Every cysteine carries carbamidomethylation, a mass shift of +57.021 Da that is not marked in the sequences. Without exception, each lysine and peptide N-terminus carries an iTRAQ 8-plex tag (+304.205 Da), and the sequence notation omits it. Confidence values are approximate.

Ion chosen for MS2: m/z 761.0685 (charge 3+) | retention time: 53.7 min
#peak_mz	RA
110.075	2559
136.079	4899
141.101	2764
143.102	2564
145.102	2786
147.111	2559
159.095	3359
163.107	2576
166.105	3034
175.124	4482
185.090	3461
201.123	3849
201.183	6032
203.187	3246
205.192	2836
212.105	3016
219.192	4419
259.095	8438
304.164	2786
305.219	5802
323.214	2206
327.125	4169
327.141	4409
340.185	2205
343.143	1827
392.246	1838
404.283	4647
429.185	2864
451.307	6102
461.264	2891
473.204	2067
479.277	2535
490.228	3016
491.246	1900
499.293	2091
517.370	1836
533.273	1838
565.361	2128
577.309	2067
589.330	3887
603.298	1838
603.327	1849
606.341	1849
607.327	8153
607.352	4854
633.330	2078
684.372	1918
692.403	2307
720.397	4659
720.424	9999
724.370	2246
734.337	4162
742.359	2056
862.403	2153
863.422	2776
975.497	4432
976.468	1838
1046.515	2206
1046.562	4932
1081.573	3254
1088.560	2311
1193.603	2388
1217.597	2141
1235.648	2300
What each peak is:
304.16 → y2 +ER
490.23 → y4 +GE
603.30 → y5 +L
734.34 → y6 +M
862.40 → y7 +Q
975.50 → y8 +L
1088.56 → y9 +L
1235.65 → y10 +F
392.25 → b1 +S
479.28 → b2 +S
607.33 → b3 +Q
720.42 → b4 +I
1046.56 → b7 +PND
1193.60 → b8 +F
473.20 → y4-NH3
461.26 → b2-H2O
589.33 → b3-H2O
Proposed sequence: SSQIPNDFLLQMLGEER
Confidence: very strong, 99%
Not ruled out: -
Monoisotopic mass: 2280.1727 Da
Explained intensity: 29%
Bonds covered: 12 of 16
Precursor neutral mass: 2280.184 Da
Residues whose order the peaks leave open: P5-D7, G14-E15, E16-R17

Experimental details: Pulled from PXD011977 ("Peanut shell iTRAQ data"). The sample under study is from Arachis hypogaea. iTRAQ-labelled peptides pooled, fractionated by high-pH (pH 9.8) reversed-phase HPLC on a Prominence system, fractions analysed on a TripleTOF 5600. Experimental condition: run type: fraction series; material: shell; extract: high-pH reversed-phase peptide fraction; itraq channels: mixed treatment conditions. Digested with trypsin. Instrument = TripleTOF 5600.